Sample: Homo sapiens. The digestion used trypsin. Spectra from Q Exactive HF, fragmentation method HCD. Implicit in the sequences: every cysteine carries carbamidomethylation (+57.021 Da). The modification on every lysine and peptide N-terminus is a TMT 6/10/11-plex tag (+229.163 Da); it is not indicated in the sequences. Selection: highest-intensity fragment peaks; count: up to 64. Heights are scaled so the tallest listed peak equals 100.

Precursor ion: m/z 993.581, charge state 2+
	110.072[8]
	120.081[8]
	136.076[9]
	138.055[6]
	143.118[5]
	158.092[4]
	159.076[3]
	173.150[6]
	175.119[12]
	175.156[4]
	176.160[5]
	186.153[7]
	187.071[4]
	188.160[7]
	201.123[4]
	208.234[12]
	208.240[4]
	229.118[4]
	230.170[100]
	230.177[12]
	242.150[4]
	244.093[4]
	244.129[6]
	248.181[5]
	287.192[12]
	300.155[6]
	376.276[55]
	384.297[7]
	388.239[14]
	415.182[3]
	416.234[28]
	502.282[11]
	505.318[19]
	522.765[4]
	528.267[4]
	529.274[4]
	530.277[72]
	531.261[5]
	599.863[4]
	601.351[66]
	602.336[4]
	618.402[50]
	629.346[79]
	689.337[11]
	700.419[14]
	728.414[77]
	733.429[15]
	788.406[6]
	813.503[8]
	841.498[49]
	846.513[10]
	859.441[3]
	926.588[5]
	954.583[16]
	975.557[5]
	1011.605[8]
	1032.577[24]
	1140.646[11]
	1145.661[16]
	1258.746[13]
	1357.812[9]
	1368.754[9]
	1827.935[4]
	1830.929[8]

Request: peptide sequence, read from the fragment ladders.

Charge 2+ and m/z 993.581 put the neutral mass of the precursor at 1985.147 Da.

y ladder from the C-terminus, baseline water + proton = 19.018:
y1 376.276: +357.258 = K(+229.16)
y2 505.318: +129.042 = E
y3 618.402: +113.084 = L/I
y4 733.429: +115.027 = D
y5 846.513: +113.084 = L/I
y6 975.557: +129.044 = E
y7 1032.577: +57.020 = G
y8 1145.661: +113.084 = L/I
y9 1258.746: +113.085 = L/I
y10 1357.812: +99.066 = V
Remainder from the last y ion to MH+: 628.34 = a gap of unknown composition

Reading from the N-terminal end, the b series starts at a proton (1.007):
b1 287.192: +286.185 = G with the terminal +229.16
b2 416.234: +129.042 = E
b3 530.277: +114.043 = N
b4 629.346: +99.069 = V
b5 728.414: +99.068 = V
b6 841.498: +113.084 = L/I
b7 954.583: +113.085 = L/I
b8 1011.605: +57.022 = G
b9 1140.646: +129.041 = E
b11 1368.754: +228.108 = a gap, perhaps D + L/I, or E + V, or M + P
Last b ion to whole peptide (MH+, less water): 599.39 = a gap of unknown composition

With a calculated mass of 1985.145 Da, GENVVLLGEIDLEK is the matched peptide. Caveat: nothing in these steps tells L from I.

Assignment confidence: very strong, 99%
Peak identities: 159.076 = GE-CO internal; 187.071 = GE internal; 201.123 = ID-CO internal; 229.118 = ID internal; 230.170 = whole tag; 244.093 = EN internal; 287.192 = b1; 300.155 = LGE internal; 376.276 = y1; 388.239 = a2; 415.182 = GEID internal; 416.234 = b2; 502.282 = a3; 505.318 = y2; 530.277 = b3; 601.351 = a4; 618.402 = y3; 629.346 = b4; 700.419 = a5; 728.414 = b5; 733.429 = y4; 813.503 = a6; 841.498 = b6; 846.513 = y5; 926.588 = a7; 954.583 = b7; 975.557 = y6; 1011.605 = b8; 1032.577 = y7; 1140.646 = b9; 1145.661 = y8; 1258.746 = y9; 1357.812 = y10; 1368.754 = b11